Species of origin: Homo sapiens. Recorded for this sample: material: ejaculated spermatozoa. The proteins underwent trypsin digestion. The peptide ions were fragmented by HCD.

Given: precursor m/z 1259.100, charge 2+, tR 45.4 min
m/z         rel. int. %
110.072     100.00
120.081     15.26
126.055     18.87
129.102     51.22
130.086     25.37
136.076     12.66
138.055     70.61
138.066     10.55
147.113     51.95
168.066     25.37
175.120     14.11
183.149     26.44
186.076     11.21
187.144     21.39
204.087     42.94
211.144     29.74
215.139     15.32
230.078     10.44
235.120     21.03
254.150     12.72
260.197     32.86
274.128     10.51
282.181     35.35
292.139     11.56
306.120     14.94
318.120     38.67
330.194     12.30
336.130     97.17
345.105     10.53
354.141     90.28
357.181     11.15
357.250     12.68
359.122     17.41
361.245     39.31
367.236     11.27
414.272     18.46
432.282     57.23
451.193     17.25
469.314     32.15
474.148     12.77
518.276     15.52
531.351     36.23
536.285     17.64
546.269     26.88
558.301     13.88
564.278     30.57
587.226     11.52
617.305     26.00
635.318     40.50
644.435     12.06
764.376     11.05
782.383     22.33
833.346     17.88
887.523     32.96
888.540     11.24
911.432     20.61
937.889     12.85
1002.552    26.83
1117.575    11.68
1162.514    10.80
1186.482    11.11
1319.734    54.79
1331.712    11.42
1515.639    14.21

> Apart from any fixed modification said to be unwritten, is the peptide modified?
Yep: carbamidomethylation on C9 and deamidation on N14.

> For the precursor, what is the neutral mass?
The expression (m/z − 1.00728) × 2 evaluates to 2516.185 Da.

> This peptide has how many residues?
The peptide is 22 residues long.

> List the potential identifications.
ESHPLAFEC[+57.0215]DTLDN[+0.9840]NEIVATIK
Probability correct: 0.95

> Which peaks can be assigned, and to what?
ion	m/z
imm. H	110.072
b3-H2O	336.130
b3	354.141
y4	432.282
y1	147.113
y1-H2O	129.102
b6	635.318
y3	361.245
y5	531.351
PLA internal	282.181
y8	887.523
y2	260.197
b5	564.278
PL internal	211.144
b5-H2O	546.269
y9	1002.552
PL-CO internal	183.149
b6-H2O	617.305
y1-NH3	130.086
b7	782.383
TL-CO internal	187.144
HP internal	235.120
b8	911.432
y4-H2O	414.272
a5	536.285
N[+0.9840]NE internal	359.122
b4	451.193
TL internal	215.139
imm. F	120.081
b13	1515.639
DN[+0.9840]NE internal	474.148
y6	644.435
y10	1117.575
y12	1331.712
b10	1186.482
b7-H2O	764.376
DN[+0.9840]N internal	345.105
N[+0.9840]N internal	230.078

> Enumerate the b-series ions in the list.
b3, b4, b5, b6, b7, b8, b10 and b13.

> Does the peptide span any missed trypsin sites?
No missed cleavages.